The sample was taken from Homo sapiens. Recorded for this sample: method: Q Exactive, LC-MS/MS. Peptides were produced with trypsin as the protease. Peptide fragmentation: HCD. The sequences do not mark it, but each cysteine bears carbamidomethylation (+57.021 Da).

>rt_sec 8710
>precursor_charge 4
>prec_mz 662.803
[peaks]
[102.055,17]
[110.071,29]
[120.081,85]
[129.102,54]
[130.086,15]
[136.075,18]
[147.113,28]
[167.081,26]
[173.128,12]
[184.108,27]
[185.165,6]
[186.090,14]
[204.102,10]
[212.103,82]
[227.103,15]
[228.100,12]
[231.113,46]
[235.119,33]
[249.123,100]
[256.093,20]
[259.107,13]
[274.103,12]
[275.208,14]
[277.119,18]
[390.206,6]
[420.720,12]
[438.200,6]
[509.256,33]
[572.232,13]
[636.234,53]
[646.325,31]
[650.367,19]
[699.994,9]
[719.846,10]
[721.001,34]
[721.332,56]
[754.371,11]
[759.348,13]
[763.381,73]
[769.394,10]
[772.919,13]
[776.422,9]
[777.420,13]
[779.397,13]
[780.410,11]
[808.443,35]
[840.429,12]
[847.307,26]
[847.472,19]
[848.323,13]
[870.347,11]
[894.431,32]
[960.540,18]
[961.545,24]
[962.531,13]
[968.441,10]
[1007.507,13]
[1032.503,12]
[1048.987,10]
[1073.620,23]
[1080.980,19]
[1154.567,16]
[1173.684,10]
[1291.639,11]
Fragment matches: 147.113 = y1; 275.208 = y2; 650.367 = y6; 779.397 = y7; 390.206 = y7++; 894.431 = y8; 1007.507 = y9; 1291.639 = y11; 646.325 = y11++; 763.381 = y13++; 509.256 = y13+++; 721.001 = y18+++; 277.119 = b2; 129.102 = y1-H2O; 130.086 = y1-NH3; 754.371 = y13-H2O++; 259.107 = b2-H2O; 102.055 = a1; 249.123 = a2; 184.108 = int(PN-CO); 212.103 = int(PN); 227.103 = int(PE); 235.119 = int(PH); 438.200 = int(PNPE); 636.234 = int(PEM[+15.9949]FD); 110.071 = H immonium; 120.081 = F immonium; 721.332 = y18+++ isotope
Match: EFPNPEM[+15.9949]FDPHHFLDEGGNFKK - 0.99
PTMs: oxidation on M7; Chemical formula: C121H166N30O36S; Backbone bonds with an ion: 10 of 21; Protein match: Cytochrome P450 2C9 (CYP2C9, P11712); Precursor neutral mass: 2647.183 Da; Order not fixed by the main ion series: E1-F2, P3-N4, P5-D9, P10-H11, H12-F13, G17-F20